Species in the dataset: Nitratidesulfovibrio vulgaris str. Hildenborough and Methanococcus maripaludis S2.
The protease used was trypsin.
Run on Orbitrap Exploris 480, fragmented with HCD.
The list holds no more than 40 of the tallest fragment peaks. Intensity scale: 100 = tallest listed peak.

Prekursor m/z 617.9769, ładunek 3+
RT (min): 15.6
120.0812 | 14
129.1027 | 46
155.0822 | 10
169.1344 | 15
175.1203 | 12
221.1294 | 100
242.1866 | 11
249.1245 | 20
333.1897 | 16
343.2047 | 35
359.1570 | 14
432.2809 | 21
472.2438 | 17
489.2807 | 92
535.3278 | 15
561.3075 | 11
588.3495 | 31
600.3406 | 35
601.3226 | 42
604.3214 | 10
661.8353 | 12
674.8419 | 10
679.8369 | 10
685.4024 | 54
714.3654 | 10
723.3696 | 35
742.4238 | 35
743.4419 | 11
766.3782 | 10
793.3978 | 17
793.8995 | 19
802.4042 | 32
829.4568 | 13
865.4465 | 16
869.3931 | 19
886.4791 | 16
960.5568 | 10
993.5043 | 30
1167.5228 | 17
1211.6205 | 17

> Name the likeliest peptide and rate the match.
TFGTPHGGGGPGSGPVGVSAR
Assignment confidence: secure, 99%
Also possible: nothing close

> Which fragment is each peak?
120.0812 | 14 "Imm-F"
129.1027 | 46 "?"
155.0822 | 10 "int GP"
169.1344 | 15 "?"
175.1203 | 12 "y1"
221.1294 | 100 "a2"
242.1866 | 11 "?"
249.1245 | 20 "b2"
333.1897 | 16 "y3"
343.2047 | 35 "y7²⁺"
359.1570 | 14 "?"
432.2809 | 21 "?"
472.2438 | 17 "?"
489.2807 | 92 "y5"
535.3278 | 15 "?"
561.3075 | 11 "?"
588.3495 | 31 "y6"
600.3406 | 35 "?"
601.3226 | 42 "?"
604.3214 | 10 "?"
661.8353 | 12 "?"
674.8419 | 10 "y16²⁺"
679.8369 | 10 "?"
685.4024 | 54 "y7"
714.3654 | 10 "y17-H2O²⁺"
723.3696 | 35 "y17²⁺"
742.4238 | 35 "y8"
743.4419 | 11 "?"
766.3782 | 10 "?"
793.3978 | 17 "y19-H2O²⁺"
793.8995 | 19 "y19-H2O²⁺ isotope"
802.4042 | 32 "y19²⁺"
829.4568 | 13 "y9"
865.4465 | 16 "?"
869.3931 | 19 "b10"
886.4791 | 16 "y10"
960.5568 | 10 "?"
993.5043 | 30 "?"
1167.5228 | 17 "b14"
1211.6205 | 17 "y15"

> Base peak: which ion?
m/z 221.1294 is labelled a2, which refers to the first 2 residues (TF), charge 1+, minus CO.

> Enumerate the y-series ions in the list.
y1, y3, y5, y6, y7, y8, y9, y10, y15, y16, y17 and y19.